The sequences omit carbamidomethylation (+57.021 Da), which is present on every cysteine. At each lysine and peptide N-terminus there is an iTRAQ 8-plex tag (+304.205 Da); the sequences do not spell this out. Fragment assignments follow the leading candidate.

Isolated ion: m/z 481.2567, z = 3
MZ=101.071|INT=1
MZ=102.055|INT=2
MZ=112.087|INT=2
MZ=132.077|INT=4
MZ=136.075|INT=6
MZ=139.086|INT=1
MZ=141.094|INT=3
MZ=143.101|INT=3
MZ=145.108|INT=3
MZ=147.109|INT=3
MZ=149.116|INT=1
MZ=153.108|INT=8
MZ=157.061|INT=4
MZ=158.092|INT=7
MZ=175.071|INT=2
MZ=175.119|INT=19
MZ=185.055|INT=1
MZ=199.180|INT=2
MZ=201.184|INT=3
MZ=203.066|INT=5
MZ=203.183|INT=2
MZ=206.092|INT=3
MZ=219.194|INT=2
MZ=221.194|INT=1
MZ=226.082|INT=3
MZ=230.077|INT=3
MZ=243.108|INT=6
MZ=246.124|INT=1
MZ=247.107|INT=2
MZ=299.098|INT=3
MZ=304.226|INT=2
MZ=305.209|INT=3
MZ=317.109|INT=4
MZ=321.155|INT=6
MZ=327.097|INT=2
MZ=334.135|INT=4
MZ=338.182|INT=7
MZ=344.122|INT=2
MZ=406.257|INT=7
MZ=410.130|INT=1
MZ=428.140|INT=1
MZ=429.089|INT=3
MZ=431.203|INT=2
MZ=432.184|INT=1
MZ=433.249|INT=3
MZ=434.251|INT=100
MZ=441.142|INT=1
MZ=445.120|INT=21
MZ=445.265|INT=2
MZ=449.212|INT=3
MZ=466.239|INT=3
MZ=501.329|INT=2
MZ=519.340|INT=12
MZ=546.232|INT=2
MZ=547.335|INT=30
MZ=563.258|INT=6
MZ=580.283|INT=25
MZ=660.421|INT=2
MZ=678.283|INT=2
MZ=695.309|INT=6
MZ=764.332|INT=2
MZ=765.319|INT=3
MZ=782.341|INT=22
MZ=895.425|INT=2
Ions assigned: 175.119 y1+ +R, 338.182 y2+ +Y, 466.239 y3+ +Q, 580.283 y4+ +N, 695.309 y5+ +D, 782.341 y6+ +S, 895.425 y7+ +I, 434.251 b1+ +E, 547.335 b2+ +L, 660.421 b3+ +I, 158.092 y1-NH3+, 321.155 y2-NH3+, 449.212 y3-NH3+, 563.258 y4-NH3+, 678.283 y5-NH3+, 764.332 y6-H2O+, 765.319 y6-NH3+, 406.257 a1+, 519.340 a2+, 175.071 int(SD-CO), 185.055 int(SD-H2O), 203.066 int(SD), 230.077 int(DN), 243.108 int(NQ), 299.098 int(SDN-H2O), 317.109 int(SDN), 101.071 Imm-Q, 102.055 Imm-E, 112.087 Imm-R-NH3, 136.075 Imm-Y, 305.209 tag ion
Suggested sequence: ELISDNQYR
Confidence in the match: 99%
Alternative assignments: nothing close
Molecular formula: C55[13C]7H100N17[15N]O21
Calculated monoisotopic mass: 1440.7516 Da
Error: -2.3 ppm
Intensity explained: 75%
Stretches of unproven order: none

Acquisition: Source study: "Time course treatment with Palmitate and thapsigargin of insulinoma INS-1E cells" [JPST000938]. The origin of the sample is Rattus rattus. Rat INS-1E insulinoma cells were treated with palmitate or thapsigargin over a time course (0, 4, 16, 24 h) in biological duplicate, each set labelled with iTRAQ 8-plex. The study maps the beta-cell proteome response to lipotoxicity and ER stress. Recorded for this sample: material: INS-1E insulinoma cells; strain: INS-1E. The proteins were cleaved with trypsin. The spectra come from LTQ Orbitrap Velos, and fragmentation was by HCD.